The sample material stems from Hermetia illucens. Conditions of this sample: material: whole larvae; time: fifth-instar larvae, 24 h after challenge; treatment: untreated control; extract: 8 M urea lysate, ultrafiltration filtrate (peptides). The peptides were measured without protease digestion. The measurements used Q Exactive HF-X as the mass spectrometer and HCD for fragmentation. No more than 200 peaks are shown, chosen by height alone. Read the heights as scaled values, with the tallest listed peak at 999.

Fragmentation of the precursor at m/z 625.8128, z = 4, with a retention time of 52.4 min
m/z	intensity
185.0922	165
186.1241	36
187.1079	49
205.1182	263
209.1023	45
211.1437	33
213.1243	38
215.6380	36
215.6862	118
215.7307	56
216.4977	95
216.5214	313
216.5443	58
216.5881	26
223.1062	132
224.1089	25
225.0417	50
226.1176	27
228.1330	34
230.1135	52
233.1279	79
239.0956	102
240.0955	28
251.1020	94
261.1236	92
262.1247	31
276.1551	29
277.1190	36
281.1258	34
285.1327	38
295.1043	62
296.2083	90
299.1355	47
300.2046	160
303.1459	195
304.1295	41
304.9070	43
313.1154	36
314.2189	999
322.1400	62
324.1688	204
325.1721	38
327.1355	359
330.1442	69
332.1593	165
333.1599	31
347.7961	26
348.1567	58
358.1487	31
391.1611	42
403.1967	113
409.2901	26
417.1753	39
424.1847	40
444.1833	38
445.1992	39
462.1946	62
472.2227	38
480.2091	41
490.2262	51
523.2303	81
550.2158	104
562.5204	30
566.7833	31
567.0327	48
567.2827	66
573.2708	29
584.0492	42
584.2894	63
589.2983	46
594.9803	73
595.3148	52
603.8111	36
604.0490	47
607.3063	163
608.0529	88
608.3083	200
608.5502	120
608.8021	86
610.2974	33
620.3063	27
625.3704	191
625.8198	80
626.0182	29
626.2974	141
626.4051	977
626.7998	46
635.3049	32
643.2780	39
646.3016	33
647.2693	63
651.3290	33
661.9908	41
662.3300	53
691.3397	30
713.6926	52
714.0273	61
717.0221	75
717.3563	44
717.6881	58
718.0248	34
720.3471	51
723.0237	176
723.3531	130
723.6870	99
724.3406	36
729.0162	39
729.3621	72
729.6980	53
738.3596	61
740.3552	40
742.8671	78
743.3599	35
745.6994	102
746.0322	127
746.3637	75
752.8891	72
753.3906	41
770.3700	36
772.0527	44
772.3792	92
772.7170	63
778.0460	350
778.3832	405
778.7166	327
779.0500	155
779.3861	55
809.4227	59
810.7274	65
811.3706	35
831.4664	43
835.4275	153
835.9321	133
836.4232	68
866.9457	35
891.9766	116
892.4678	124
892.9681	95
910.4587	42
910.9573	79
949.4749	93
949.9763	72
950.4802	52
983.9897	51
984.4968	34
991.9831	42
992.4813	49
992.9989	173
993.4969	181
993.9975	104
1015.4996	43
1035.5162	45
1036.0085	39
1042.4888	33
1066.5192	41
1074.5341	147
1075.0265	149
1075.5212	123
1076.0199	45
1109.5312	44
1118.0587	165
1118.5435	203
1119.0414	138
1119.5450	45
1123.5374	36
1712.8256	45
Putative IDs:
1. APPSYSDLGKQSRDIFSKGYHF	99%
Mass error: +1.5 ppm
Intensity explained: 32%
Source protein: Voltage-dependent anion-selective channel (HERILL_LOCUS2403, A0A7R8YN45)
Location: 2-23
Organism: Hermetia illucens
Residues the ladder does not order: G9-K10, Q11-F16, G19-Y20, H21-F22
What each peak is: 285.1327 = y(2)-H2O, 303.1459 = y(2), 330.1442 = int(PSY-H2O), 348.1567 = int(PSY), 358.1487 = int(GYH), 523.2303 = y(4), 550.2158 = int(PSYSD), 594.9803 = y(15)^3+, 595.3148 = y(15)^3+ isotope, 607.3063 = b(12)-H2O^2+, 608.0529 = y(21)^4+, 608.3083 = y(21)^4+ isotope, 647.2693 = int(PPSYSD), 651.3290 = y(5), 720.3471 = y(6)-H2O, 738.3596 = y(6), 742.8671 = y(12)^2+, 745.6994 = y(19)^3+, 746.0322 = y(19)^3+ isotope, 746.3637 = y(19)^3+ 2nd isotope, 778.0460 = y(20)^3+, 778.3832 = y(20)^3+ isotope, 778.7166 = y(20)^3+ 2nd isotope, 779.0500 = y(20)^3+ 3rd isotope, 835.4275 = y(14)^2+, 835.9321 = y(14)^2+ isotope, 891.9766 = y(15)^2+, 949.4749 = y(16)^2+, 949.9763 = y(16)^2+ isotope, 950.4802 = y(16)^2+ 2nd isotope, 983.9897 = y(17)-H2O^2+, 984.4968 = y(17)-H2O^2+ isotope, 992.9989 = y(17)^2+, 993.4969 = y(17)^2+ isotope, 993.9975 = y(17)^2+ 2nd isotope, 1074.5341 = y(18)^2+, 1075.0265 = y(18)^2+ isotope, 1075.5212 = y(18)^2+ 2nd isotope, 1076.0199 = y(18)^2+ 3rd isotope, 1109.5312 = y(19)-NH3^2+, 1118.0587 = y(19)^2+